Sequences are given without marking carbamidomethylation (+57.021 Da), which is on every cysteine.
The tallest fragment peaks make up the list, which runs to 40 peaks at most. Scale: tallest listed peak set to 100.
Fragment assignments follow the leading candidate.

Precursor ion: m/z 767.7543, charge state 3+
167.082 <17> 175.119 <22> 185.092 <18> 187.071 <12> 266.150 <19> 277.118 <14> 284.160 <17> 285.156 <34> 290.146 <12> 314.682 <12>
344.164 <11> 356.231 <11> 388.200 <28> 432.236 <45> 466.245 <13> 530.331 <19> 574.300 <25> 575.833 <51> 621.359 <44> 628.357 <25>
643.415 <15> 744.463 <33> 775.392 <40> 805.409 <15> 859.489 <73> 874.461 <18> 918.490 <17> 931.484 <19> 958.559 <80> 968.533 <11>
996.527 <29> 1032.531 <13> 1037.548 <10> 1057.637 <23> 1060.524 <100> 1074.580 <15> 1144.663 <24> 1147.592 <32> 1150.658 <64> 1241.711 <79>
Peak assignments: -
Best hit: none found

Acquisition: Sample conditions: organism: Synechococcus; treatment: cyanophage infection. Digestion protease: trypsin. MS2 spectra: HCD, acquired on Q Exactive.